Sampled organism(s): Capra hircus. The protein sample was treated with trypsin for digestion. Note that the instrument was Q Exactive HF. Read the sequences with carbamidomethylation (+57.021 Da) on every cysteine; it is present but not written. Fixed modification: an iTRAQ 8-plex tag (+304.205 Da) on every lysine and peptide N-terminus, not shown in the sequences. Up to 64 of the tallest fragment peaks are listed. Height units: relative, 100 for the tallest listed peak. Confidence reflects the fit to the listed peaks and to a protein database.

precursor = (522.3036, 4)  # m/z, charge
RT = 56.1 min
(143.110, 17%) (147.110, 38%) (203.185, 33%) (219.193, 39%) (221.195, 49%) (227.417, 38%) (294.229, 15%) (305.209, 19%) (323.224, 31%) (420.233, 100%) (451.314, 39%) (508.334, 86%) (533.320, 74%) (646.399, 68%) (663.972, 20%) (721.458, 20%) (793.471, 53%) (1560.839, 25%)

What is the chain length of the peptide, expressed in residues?
14 amino acid residues.

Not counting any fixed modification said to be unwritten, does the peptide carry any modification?
None to report.

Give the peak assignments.
451.314 (y1 +K), 508.334 (y2 +G), 420.233 (b1 +D), 533.320 (b2 +I), 646.399 (b3 +I), 793.471 (b4 +F), 1560.839 (b12-H2O), 305.209 (whole tag)

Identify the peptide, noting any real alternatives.
DIIFLLDGSSNVGK (99%)

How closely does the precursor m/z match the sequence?
By calculation the m/z is 522.3056, which means an error of -3.8 ppm.

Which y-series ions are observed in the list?
y1 and y2.

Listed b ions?
b1, b2, b3 and b4.